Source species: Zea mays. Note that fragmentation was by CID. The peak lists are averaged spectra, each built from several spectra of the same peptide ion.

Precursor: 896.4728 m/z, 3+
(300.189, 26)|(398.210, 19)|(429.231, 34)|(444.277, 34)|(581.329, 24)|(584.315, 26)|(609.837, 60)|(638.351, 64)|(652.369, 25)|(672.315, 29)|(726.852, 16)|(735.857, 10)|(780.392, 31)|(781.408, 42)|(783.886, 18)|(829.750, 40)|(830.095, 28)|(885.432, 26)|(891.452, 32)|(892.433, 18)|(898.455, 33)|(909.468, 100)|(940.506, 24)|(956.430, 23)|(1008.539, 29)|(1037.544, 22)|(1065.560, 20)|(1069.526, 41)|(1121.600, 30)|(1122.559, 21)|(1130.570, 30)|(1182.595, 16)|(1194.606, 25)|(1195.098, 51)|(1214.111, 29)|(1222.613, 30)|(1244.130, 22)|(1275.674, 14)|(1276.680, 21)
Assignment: SIVEEGGHFILTEGPLVQEAHSLPK (0.99)
Modifications: none; Chemical formula: C121H191N31O38; Theoretical neutral mass: 2686.3966 Da; Intensity explained: 82%; Cleavages seen: 18 of 24; Stretches of unproven order: S1-I2, H8-F9, T12-E13, S22-L23, P24-K25
Peak annotations: 444.277 is y4, 581.329 is y5, 652.369 is y6, 781.408 is y7, 909.468 is y8, 1008.539 is y9, 1121.600 is y10, 609.837 is y11++, 1275.674 is y12, 638.351 is y12++, 1065.560 is y20++, 1194.606 is y22++, 1244.130 is y23++, 829.750 is y23+++, 300.189 is b3, 429.231 is b4, 672.315 is b7, 956.430 is b9, 1069.526 is b10, 1182.595 is b11, 783.886 is b15++, 1122.559 is b21++, 1222.613 is b23++, 891.452 is y8-H2O, 892.433 is y8-NH3, 1214.111 is b23-NH3++, 398.210 is internal HFI, 830.095 is y23+++ M+1, 1195.098 is y22++ M+1, 1276.680 is y12 M+1